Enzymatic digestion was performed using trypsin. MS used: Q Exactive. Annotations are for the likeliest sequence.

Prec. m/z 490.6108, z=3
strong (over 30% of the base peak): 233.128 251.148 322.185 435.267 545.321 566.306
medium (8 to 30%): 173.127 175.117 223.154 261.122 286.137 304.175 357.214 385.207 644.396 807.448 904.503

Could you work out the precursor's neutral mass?
That works out to 1468.811 Da: (m/z − 1.00728) × 3.

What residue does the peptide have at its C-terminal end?
Lysine, i.e. K.

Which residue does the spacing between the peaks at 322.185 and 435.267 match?
Observed difference: 113.082. Matching residue: leucine or isoleucine (L/I). Residue mass: 113.084.

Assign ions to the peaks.
y5 (545.321), y6 (644.396), y7 (807.448), y8 (904.503), b2 (251.148), b3 (322.185), b4 (435.267), b5 (566.306), b3-H2O (304.175), a2 (223.154), int(PY-CO) (233.128), int(PY) (261.122), int(GDL) (286.137), int(VGDL) (385.207)

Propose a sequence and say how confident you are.
HIAIMPYVGDLLK
Conf.: confident, 99%

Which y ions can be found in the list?
y5, y6, y7 and y8.